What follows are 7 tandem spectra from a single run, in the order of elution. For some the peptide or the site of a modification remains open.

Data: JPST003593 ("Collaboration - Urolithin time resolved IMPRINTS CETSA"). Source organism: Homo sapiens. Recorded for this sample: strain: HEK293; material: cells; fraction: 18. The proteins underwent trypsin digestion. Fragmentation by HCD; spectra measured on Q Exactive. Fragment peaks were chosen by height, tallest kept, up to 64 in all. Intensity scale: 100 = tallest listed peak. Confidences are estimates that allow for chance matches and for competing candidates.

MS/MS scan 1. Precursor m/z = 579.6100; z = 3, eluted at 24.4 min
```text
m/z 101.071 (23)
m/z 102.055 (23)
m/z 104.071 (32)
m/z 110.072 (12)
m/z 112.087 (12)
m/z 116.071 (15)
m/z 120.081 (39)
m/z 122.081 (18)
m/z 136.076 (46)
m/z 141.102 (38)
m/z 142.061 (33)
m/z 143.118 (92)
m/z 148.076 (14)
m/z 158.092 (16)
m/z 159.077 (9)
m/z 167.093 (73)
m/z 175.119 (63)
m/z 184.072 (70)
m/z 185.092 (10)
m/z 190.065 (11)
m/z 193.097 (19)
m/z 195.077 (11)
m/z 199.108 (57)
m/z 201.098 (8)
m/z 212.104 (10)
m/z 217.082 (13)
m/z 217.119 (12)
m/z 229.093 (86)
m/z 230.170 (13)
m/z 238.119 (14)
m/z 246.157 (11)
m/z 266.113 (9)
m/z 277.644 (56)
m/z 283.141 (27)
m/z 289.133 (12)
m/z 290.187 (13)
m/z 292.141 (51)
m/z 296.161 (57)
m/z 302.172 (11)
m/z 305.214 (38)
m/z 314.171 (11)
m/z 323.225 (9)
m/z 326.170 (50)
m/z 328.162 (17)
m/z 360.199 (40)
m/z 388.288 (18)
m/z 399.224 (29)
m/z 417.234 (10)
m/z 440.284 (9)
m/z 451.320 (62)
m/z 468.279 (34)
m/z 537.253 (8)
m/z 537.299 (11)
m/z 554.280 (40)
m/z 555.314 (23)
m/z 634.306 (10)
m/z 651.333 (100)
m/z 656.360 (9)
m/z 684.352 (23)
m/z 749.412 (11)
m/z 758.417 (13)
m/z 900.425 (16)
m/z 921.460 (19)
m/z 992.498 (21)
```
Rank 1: (+304.21)-YSETDADPH(+57.02)NAR, 90%
Calculated monoisotopic mass: 1735.8086 Da
Species: Homo sapiens
Measured neutral mass: 1735.808 Da
Order not fixed by the main ion series: T4-D5, A6-D7
Fragment assignments:
ion	m/z
y1	175.119
y2	246.157
y3	360.199
y4	554.280
y4 2+	277.644
y5	651.333
y5 2+	326.170
b1	468.279
b2	555.314
b3	684.352
b5	900.425
y1-NH3	158.092
y4-NH3	537.253
y5-NH3	634.306
b2-H2O	537.299
a1	440.284
a3	656.360
immonium E	102.055
immonium H	110.072
immonium R-NH3	112.087
immonium Y	136.076
tag ion	305.214

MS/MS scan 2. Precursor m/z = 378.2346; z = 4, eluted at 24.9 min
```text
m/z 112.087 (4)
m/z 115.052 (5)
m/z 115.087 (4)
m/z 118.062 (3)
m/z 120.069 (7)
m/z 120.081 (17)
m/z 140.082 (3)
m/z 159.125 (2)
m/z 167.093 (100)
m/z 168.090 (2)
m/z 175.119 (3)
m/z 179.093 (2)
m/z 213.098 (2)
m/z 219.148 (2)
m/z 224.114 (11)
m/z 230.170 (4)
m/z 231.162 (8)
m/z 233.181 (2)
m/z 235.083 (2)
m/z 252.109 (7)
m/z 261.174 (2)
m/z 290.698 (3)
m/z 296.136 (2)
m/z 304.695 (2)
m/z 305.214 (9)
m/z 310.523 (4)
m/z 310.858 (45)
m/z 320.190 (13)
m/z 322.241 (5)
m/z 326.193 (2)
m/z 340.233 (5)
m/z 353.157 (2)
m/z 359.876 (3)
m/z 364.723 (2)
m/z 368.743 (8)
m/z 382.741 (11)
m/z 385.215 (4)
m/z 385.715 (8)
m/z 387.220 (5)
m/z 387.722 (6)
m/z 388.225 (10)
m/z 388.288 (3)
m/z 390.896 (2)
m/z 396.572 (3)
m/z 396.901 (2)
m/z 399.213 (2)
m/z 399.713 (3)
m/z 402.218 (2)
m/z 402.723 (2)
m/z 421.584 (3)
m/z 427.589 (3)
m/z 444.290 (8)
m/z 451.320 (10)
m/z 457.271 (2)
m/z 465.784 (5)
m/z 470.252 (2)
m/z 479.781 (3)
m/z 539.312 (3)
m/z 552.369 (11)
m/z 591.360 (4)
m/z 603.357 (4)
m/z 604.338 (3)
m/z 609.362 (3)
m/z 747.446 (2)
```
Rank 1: (+304.21)-RFVGH(+57.02)TK(+304.21), 75%; something unlisted, 25%
Measured neutral mass: 1508.909 Da
Fragment assignments:
ion	m/z
y1	451.320
y2	552.369
b1 2+	231.162
b2 2+	304.695
b4 2+	382.741
b5 2+	479.781
b5 3+	320.190
y3-H2O 2+	364.723
b2-NH3	591.360
b4-NH3	747.446
immonium R-NH3	112.087
immonium F	120.081
tag ion	305.214

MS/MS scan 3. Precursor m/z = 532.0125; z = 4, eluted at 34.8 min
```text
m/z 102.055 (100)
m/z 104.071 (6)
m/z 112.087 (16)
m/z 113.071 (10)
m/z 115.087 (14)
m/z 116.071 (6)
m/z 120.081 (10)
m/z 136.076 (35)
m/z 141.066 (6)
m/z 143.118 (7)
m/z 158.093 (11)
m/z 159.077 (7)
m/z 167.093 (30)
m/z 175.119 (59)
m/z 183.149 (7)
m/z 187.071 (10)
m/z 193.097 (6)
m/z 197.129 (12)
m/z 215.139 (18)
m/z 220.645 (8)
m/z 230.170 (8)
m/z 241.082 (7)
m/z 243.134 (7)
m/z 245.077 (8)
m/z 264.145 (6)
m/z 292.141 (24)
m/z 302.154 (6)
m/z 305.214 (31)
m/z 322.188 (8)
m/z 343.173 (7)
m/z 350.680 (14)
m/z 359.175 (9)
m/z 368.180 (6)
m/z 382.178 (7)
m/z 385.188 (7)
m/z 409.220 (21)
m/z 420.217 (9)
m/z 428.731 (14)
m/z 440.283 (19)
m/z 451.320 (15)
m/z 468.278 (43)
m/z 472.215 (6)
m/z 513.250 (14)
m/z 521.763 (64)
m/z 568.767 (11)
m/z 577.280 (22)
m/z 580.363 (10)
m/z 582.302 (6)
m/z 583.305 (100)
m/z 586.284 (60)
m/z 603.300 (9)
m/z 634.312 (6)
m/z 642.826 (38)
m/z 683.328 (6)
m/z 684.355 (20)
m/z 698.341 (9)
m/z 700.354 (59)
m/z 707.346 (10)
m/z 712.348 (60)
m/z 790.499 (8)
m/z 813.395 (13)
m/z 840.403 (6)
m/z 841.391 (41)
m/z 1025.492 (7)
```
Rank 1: (+304.21)-YDEELEGERPH(+57.02)SFR, 90%
Calculated monoisotopic mass: 2124.0197 Da
Species: Homo sapiens
Measured neutral mass: 2124.021 Da
Order not fixed by the main ion series: G7-E8
Fragment assignments:
ion	m/z
y1	175.119
y2	322.188
y3	409.220
y4	603.300
y4 2+	302.154
y5	700.354
y5 2+	350.680
y6 2+	428.731
y8 2+	521.763
y9 2+	586.284
y10 2+	642.826
y11 2+	707.346
b1	468.278
b2	583.305
b3	712.348
b4	841.391
y1-NH3	158.093
y5-NH3	683.328
y6-NH3 2+	420.217
y8-NH3	1025.492
y8-NH3 2+	513.250
y9-H2O 2+	577.280
y10-NH3 2+	634.312
y11-H2O 2+	698.341
a1	440.283
a3	684.355
a4	813.395
internal EG-CO	159.077
internal EG	187.071
internal EL-CO	215.139
internal EL	243.134
internal DE	245.077
internal PH(+57.02)-CO	264.145
internal PH(+57.02)	292.141
internal GER	343.173
internal EGER	472.215
immonium E	102.055
immonium R-NH3	112.087
immonium F	120.081
immonium Y	136.076
tag ion	305.214

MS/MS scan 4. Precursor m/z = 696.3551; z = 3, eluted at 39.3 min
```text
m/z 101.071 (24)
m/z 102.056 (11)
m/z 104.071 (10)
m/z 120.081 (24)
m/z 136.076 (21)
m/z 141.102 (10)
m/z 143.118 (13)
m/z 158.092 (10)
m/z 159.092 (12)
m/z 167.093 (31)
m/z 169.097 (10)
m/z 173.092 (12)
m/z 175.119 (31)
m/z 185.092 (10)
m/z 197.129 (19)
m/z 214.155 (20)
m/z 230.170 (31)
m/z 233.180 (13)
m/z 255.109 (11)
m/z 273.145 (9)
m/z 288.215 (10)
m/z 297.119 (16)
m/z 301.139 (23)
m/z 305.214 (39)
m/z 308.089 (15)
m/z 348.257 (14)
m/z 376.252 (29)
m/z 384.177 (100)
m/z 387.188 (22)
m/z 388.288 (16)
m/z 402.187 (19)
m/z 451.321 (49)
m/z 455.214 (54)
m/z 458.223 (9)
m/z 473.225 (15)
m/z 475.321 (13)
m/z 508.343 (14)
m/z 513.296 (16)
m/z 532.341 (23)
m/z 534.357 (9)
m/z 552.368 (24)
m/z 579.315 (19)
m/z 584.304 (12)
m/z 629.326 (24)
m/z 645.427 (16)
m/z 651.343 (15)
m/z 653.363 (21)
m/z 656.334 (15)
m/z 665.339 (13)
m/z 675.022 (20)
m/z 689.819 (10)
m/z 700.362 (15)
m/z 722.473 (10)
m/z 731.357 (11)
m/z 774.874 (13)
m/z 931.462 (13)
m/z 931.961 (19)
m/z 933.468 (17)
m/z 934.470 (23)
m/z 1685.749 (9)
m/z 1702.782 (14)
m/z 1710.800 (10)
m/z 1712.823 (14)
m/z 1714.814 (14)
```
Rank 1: (+304.21)-AVGIWH(+57.02)C(+57.02)GSC(+57.02)M(+15.99)K(+304.21), 70%; something unlisted, 30%
Measured neutral mass: 2086.043 Da
Fragment assignments:
ion	m/z
y1	451.321
b1	376.252
b2	475.321
b3	532.341
b4	645.427
b6 2+	513.296
b9 2+	665.339
y2-CH4SO	534.357
b7-H2O 2+	584.304
b9-H2O 2+	656.334
a1	348.257
p-CH4SO 3+	675.022
immonium W	159.092
tag ion	305.214

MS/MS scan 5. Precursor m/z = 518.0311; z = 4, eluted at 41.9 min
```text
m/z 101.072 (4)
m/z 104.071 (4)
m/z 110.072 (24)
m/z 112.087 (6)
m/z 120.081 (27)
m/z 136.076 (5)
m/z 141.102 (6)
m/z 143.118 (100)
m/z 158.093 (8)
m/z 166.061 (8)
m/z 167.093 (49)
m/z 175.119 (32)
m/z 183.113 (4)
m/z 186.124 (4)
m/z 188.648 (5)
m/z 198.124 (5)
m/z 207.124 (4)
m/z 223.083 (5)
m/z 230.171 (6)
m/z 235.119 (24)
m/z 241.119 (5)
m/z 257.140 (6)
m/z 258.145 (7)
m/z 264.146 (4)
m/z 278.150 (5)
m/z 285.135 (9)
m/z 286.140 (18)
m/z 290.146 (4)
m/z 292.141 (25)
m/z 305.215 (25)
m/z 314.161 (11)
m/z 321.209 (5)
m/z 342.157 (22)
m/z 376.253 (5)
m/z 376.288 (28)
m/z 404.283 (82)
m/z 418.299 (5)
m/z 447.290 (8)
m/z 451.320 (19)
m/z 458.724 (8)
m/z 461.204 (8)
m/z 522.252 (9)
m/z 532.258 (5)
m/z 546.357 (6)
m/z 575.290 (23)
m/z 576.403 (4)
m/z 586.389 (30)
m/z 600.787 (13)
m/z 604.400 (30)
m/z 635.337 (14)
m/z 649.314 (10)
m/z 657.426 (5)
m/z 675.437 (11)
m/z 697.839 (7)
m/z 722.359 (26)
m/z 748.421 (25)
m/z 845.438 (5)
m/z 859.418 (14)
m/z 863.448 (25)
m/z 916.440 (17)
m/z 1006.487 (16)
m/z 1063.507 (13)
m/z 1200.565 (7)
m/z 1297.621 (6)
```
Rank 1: (+304.21)-VLSAPPHFH(+57.02)FGQTNR, 90%
Calculated monoisotopic mass: 2068.0927 Da
Species: Homo sapiens
Measured neutral mass: 2068.095 Da
Order not fixed by the main ion series: L2-S3, G11-N14
Fragment assignments:
ion	m/z
y1	175.119
y5	575.290
y6	722.359
y7	916.440
y7 2+	458.724
y8	1063.507
y8 2+	532.258
y9	1200.565
y9 2+	600.787
y10	1297.621
y10 2+	649.314
y11 2+	697.839
b1	404.283
b3	604.400
b4	675.437
y1-NH3	158.093
b3-H2O	586.389
b4-H2O	657.426
a1	376.288
a3	576.403
internal PH-CO	207.124
internal PH	235.119
internal HF-CO	257.140
internal HF	285.135
internal FH(+57.02)-CO	314.161
internal FH(+57.02)	342.157
immonium Q	101.072
immonium H	110.072
immonium R-NH3	112.087
immonium F	120.081
tag ion	305.215

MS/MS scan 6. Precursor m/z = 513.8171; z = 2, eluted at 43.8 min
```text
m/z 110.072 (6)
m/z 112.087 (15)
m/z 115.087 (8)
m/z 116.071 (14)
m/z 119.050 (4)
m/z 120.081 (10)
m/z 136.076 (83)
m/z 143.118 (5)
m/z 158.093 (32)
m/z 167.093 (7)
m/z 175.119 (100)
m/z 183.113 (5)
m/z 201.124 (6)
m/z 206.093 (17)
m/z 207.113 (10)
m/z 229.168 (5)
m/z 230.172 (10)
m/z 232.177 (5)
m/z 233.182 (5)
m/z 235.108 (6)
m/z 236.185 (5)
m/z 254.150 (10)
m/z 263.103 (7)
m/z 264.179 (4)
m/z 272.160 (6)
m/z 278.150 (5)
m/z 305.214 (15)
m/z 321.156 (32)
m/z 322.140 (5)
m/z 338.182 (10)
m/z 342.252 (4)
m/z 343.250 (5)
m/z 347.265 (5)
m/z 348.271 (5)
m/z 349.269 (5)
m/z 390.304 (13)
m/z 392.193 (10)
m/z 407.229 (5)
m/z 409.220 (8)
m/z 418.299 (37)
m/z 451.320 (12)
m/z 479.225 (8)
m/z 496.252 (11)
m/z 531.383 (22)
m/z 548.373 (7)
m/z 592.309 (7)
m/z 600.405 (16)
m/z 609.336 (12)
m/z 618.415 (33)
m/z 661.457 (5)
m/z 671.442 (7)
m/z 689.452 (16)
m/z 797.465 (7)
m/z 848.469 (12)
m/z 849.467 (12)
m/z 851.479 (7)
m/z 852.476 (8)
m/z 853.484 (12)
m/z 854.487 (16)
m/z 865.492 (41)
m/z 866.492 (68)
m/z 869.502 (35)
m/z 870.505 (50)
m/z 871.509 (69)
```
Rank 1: (+304.21)-LLSHGVP, 98%
Calculated monoisotopic mass: 1025.6194 Da
Species: Homo sapiens
Measured neutral mass: 1025.620 Da
Order not fixed by the main ion series: G5-V6
Fragment assignments:
ion	m/z
y1	116.071
y3	272.160
y4	409.220
y5	496.252
y6	609.336
b1	418.299
b2	531.383
b3	618.415
y3-H2O	254.150
b3-H2O	600.405
a1	390.304
immonium H	110.072
tag ion	305.214

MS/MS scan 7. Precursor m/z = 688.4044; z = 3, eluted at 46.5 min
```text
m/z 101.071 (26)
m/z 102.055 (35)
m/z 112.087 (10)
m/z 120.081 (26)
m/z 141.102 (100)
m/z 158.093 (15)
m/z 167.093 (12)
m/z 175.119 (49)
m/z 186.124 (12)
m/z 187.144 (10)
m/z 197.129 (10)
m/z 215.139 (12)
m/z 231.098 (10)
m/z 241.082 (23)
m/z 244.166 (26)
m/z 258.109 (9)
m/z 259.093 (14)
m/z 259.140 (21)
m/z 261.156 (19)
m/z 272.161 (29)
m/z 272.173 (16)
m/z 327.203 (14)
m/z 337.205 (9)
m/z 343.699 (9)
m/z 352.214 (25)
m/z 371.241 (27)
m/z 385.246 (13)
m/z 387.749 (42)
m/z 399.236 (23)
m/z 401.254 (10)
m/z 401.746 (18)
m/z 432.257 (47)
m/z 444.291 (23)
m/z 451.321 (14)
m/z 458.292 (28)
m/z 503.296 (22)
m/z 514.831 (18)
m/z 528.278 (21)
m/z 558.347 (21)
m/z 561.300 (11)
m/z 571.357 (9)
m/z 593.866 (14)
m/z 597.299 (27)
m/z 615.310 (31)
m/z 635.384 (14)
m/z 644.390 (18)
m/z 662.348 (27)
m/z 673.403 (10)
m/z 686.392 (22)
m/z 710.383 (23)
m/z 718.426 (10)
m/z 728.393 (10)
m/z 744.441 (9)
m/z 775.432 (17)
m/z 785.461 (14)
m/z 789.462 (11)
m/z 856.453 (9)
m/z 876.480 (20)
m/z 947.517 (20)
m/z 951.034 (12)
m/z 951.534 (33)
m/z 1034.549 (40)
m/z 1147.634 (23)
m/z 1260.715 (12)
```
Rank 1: (+304.21)-RQNVLLSATLTEGVTR selected as M+1, 99%
Calculated monoisotopic mass: 2061.1867 Da
Species: Homo sapiens
Measured neutral mass: 2062.191 Da (M+1 peak)
Order not fixed by the main ion series: R1-N3, G13-T15
Fragment assignments:
ion	m/z
y1	175.119
y4	432.257
y5	561.300
y6	662.348
y7	775.432
y8	876.480
y9	947.517
y10	1034.549
y11	1147.634
y12	1260.715
b3 2+	352.214
b4 2+	401.746
b5 2+	458.292
b6 2+	514.831
b7 2+	558.347
b8 2+	593.866
b9 2+	644.390
y1-NH3	158.093
y2-NH3	259.140
b3-NH3	686.392
b3-NH3 2+	343.699
b4-NH3	785.461
b9-H2O 2+	635.384
internal LSA	272.161
internal NVL	327.203
internal LLSA	385.246
immonium Q	101.071
immonium E	102.055
immonium R-NH3	112.087